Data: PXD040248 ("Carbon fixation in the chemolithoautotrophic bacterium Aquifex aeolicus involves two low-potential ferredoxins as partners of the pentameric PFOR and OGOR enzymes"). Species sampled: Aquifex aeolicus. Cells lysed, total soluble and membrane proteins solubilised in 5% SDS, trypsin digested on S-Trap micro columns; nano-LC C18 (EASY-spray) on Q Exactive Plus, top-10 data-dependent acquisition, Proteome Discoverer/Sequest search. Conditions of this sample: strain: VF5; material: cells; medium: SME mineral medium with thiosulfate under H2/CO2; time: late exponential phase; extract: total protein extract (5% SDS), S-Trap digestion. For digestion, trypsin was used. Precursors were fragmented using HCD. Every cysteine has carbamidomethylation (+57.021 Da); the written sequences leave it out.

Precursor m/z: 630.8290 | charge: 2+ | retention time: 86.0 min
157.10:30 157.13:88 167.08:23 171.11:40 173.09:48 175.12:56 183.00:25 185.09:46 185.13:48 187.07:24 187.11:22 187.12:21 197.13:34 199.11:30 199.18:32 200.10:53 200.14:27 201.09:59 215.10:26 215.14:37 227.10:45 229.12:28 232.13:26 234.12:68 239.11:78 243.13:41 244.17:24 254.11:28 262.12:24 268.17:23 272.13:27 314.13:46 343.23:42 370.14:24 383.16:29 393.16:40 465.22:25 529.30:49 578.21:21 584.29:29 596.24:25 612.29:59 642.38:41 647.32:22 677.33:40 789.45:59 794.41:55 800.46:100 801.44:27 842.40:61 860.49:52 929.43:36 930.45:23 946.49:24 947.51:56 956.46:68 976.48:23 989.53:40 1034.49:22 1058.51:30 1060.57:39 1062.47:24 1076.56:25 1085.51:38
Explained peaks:
- 343.23: y3
- 529.30: y5
- 642.38: y6
- 789.45: y7
- 860.49: y8
- 989.53: y9
- 1060.57: y10
- 201.09: b2
- 272.13: b3
- 254.11: b3-H2O
- 383.16: b4-H2O
- 173.09: a2
First choice: EAAEAFLGEPVK
Certainty: 99%
PTMs: none
Calculated monoisotopic mass: 1259.6398 Da
Bond coverage: 7 of 11
From protein: Chaperone protein DnaK (dnaK, O67118)
Position in protein: 129-140
Organism: Aquifex aeolicus
Residues the ladder does not order: E1-A2, G8-E9, P10-K12